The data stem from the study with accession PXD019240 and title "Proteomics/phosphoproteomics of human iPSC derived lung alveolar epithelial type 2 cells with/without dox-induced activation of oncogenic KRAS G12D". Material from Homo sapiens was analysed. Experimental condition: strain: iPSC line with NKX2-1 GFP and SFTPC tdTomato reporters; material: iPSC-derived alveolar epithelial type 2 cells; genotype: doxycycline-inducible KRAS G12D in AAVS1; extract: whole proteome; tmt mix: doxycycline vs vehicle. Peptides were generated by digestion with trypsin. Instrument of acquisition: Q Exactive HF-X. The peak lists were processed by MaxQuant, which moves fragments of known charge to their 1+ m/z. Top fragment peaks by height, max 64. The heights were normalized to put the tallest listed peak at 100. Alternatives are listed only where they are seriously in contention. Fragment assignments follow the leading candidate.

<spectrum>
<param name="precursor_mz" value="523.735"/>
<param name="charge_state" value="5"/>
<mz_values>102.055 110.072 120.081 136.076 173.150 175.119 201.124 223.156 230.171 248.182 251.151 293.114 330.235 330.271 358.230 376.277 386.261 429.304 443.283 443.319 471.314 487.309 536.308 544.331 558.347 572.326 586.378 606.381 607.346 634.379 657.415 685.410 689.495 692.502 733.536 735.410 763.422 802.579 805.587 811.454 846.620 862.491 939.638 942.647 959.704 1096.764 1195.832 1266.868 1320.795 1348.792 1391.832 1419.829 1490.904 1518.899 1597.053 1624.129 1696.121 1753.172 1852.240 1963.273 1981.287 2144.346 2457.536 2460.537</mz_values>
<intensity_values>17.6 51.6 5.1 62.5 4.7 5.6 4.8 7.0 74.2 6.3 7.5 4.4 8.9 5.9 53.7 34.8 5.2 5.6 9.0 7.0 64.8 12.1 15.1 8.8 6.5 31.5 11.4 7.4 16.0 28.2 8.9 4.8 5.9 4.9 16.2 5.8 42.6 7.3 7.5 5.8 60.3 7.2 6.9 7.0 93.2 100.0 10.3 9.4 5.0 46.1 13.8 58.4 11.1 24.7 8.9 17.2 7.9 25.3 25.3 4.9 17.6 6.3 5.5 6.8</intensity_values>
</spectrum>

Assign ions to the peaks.
376.28: y1+ +K[+229.1629], 733.54: y2+ +K[+229.1629], 846.62: y3+ +L, 959.70: y4+ +L, 1096.76: y5+ +H, 1195.83: y6+ +V, 1266.87: y7+ +A, 1624.13: y8+ +K[+229.1629], 1753.17: y9+ +E, 1852.24: y10+ +V, 1981.29: y11+ +E, 2144.35: y12+ +Y, 358.23: b1+ +[+229.1629]-Q, 471.31: b2+ +I, 634.38: b3+ +Y, 763.42: b4+ +E, 862.49: b5+ +V, 1348.79: b7+ +EK[+229.1629], 1419.83: b8+ +A, 1518.90: b9+ +V, 1963.27: y11-H2O+, 330.24: a1+, 443.32: a2+, 606.38: a3+, 1320.80: a7+, 1391.83: a8+, 1490.90: a9+, 223.16: int(HL-CO), 251.15: int(HL), 293.11: int(YE), 429.30: int(K[+229.1629]A), 487.31: int(EK[+229.1629]), 558.35: int(EK[+229.1629]A), 586.38: int(VEK[+229.1629]), 657.42: int(VEK[+229.1629]A), 102.06: imm E, 110.07: imm H, 136.08: imm Y, 230.17: tag ion

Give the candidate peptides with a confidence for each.
* [+229.1629]-QIYEVEK[+229.1629]AVHLLK[+229.1629]K[+229.1629] (99%)

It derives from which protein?
Large ribosomal subunit protein uL1m (MRPL1, Q9BYD6), residues 95 to 108.

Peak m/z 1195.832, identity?
Ion: y6+. m/z: 1195.832. Corresponds to the last 6 residues (VHLLKK), charge 1+.